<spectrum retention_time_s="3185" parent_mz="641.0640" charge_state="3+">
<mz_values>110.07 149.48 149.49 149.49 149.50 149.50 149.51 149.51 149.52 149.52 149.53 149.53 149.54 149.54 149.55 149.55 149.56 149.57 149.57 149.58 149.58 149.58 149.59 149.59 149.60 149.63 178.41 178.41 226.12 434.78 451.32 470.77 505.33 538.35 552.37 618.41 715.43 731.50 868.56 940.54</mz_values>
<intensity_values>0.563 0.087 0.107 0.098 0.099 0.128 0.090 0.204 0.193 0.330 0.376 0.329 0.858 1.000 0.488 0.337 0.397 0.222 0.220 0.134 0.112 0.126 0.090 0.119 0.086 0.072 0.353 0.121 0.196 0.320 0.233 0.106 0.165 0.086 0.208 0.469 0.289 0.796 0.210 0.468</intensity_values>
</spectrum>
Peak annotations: y1 at 451.32, y2 at 552.37, y3 at 715.43, y5 at 940.54, y5^2 at 470.77, b2 at 505.33, b3 at 618.41, b4 at 731.50, b5 at 868.56, b5^2 at 434.78, immonium H at 110.07
Matches:
- [TMTpro]-TVIIHIPQYTK[TMTpro], probability 0.99
Share of listed intensity explained: 35%; Bonds covered: 8 of 10; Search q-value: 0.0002; From protein: Integrin alpha-2 (ITGA2, P17301); Residues: 988-998; Protein's organism: Homo sapiens; Precursor neutral mass: 1920.170 Da; Specificity: one end was not made by the enzyme

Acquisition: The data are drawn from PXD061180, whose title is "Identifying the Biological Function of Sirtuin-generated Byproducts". This one is from Homo sapiens. enzyme=trypsin. Tandem mass spectra were obtained on Orbitrap Fusion Lumos by means of HCD fragmentation.